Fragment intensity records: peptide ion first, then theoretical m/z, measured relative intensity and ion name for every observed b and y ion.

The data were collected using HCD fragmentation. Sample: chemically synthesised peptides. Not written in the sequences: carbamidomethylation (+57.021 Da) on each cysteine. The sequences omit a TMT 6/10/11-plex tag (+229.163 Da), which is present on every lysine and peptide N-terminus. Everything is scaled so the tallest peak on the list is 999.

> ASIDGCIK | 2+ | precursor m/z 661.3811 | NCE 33
1021.555, 350 <y7>
946.487, 160 <b7>
934.523, 130 <y6>
833.402, 210 <b6>
821.439, 350 <y5>
706.412, 999 <y4>
673.372, 60 <b5>
649.390, 70 <y3>
616.350, 959 <b4>
501.323, 170 <b3>
489.360, 120 <y2>
388.239, 230 <b2>
376.276, 420 <y1>
301.207, 330 <b1>

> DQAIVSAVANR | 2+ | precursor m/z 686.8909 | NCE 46
1028.585, 140 <y10>
914.514, 70 <b7>
900.526, 30 <y9>
843.477, 170 <b6>
829.489, 40 <y8>
756.445, 240 <b5>
716.405, 70 <y7>
657.377, 609 <b4>
617.337, 110 <y6>
544.293, 999 <b3>
530.305, 50 <y5>
473.256, 579 <b2>
459.267, 50 <y4>
360.199, 90 <y3>
345.197, 729 <b1>
289.162, 80 <y2>
175.119, 739 <y1>

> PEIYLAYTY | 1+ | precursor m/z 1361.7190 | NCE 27
1180.645, 390 <b8>
1079.597, 709 <b7>
916.534, 999 <b6>
845.497, 729 <b5>
732.413, 490 <b4>
569.350, 280 <b3>
456.266, 160 <b2>

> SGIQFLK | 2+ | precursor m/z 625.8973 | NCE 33
934.592, 190 <y6>
877.571, 60 <y5>
875.519, 220 <b6>
764.487, 340 <y4>
762.435, 300 <b5>
636.428, 460 <y3>
615.366, 549 <b4>
489.360, 460 <y2>
487.308, 659 <b3>
376.276, 999 <y1>
374.224, 420 <b2>
317.202, 460 <b1>

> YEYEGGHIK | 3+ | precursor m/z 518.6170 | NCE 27
1065.484, 50 <b7>
928.425, 829 <b6>
871.404, 150 <b5>
814.382, 400 <b4>
740.462, 80 <y5>
685.339, 130 <b3>
683.440, 30 <y4>
626.419, 70 <y3>
589.788, 180 <b8^2+>
533.246, 999 <b7^2+>
522.276, 190 <b2>
516.787, 80 <y7^2+>
489.360, 929 <y2>
435.256, 30 <y6^2+>
393.234, 30 <b1>
376.276, 929 <y1>
370.734, 390 <y5^2+>
342.224, 100 <y4^2+>
313.713, 380 <y3^2+>

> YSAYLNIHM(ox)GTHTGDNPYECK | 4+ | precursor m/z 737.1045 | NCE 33
1054.577, 120 <b7>
1039.508, 60 <y6>
1010.973, 300 <b16^2+>
1002.959, 60 <y15^2+>
953.951, 120 <b15^2+>
946.417, 30 <y14^2+>
941.493, 230 <b6>
925.465, 290 <y5>
877.887, 40 <y13^2+>
828.412, 320 <y4>
827.450, 120 <b5>
817.403, 90 <b12^2+>
804.370, 110 <y12^2+>
748.874, 50 <b11^2+>
714.366, 190 <b4>
706.669, 220 <b17^3+>
698.350, 30 <b10^2+>
674.318, 799 <b16^3+>
669.839, 50 <b9^2+>
668.975, 290 <y15^3+>
665.349, 999 <y3>
636.303, 100 <b15^3+>
597.961, 50 <b14^3+>
596.322, 100 <b8^2+>
578.954, 40 <b13^3+>
551.303, 80 <b3>
545.271, 30 <b12^3+>
536.306, 739 <y2>
520.258, 20 <y6^2+>
463.236, 490 <y5^2+>
414.710, 30 <y4^2+>
393.234, 20 <b1>
376.276, 310 <y1>
268.657, 40 <y2^2+>

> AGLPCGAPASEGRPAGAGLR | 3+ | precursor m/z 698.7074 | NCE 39
1240.619, 40 <b11>
1238.660, 70 <y13>
960.502, 80 <b19^2+>
903.960, 90 <b18^2+>
897.457, 160 <y19^2+>
868.947, 80 <y18^2+>
856.455, 300 <b7>
854.495, 60 <y9>
812.405, 719 <y17^2+>
785.418, 240 <b6>
763.878, 70 <y16^2+>
728.396, 80 <b5>
727.375, 90 <b13^2+>
683.863, 100 <y15^2+>
655.352, 40 <y14^2+>
641.373, 529 <y7>
619.834, 130 <y13^2+>
571.307, 40 <y12^2+>
535.789, 40 <y11^2+>
473.283, 60 <y5>
471.313, 999 <b3>
427.751, 270 <y9^2+>
416.262, 30 <y4>
399.241, 30 <y8^2+>
358.229, 490 <b2>
321.190, 30 <y7^2+>
301.207, 190 <b1>
175.119, 549 <y1>

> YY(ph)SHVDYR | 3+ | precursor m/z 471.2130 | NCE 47
776.369, 20 <y6>
723.295, 50 <b3>
689.337, 10 <y5>
636.263, 140 <b2>
552.278, 60 <y4>
453.209, 90 <y3>
430.681, 10 <b4^2+>
393.234, 380 <b1>
345.172, 20 <y5^2+>
338.182, 999 <y2>
175.119, 340 <y1>

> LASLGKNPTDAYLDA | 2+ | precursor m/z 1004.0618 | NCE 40
1142.730, 50 <b7>
1028.687, 30 <b6>
959.538, 40 <b14^2+>
845.482, 50 <b12^2+>
763.951, 170 <b11^2+>
728.432, 999 <b10^2+>
671.429, 110 <b5>
670.919, 70 <b9^2+>
620.395, 30 <b8^2+>
614.407, 120 <b4>
571.869, 280 <b7^2+>
501.323, 280 <b3>
414.291, 260 <b2>
343.254, 350 <b1>
205.082, 20 <y2>

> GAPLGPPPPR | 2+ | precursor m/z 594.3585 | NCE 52
901.525, 10 <y9>
830.488, 30 <y8>
733.436, 20 <y7>
625.387, 999 <b5>
620.352, 60 <y6>
568.366, 240 <b4>
563.330, 80 <y5>
466.277, 140 <y4>
455.282, 120 <b3>
369.224, 110 <y3>
367.221, 10 <y7^2+>
358.229, 899 <b2>
287.192, 410 <b1>
272.172, 70 <y2>
175.119, 150 <y1>

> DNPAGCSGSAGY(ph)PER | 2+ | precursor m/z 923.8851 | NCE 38
1502.573, 120 <y14>
1446.556, 140 <b12>
1388.530, 250 <y13>
1291.477, 200 <y12>
1220.440, 290 <y11>
1203.526, 130 <b11>
1163.419, 70 <y10>
1075.468, 90 <b9>
1003.388, 130 <y9>
988.436, 80 <b8>
931.414, 80 <b7>
916.356, 100 <y8>
844.382, 170 <b6>
772.303, 150 <y6>
701.265, 230 <y5>
684.351, 170 <b5>
644.244, 80 <y4>
627.330, 280 <b4>
556.293, 170 <b3>
459.240, 889 <b2>
401.214, 390 <y3>
345.197, 999 <b1>
175.119, 629 <y1>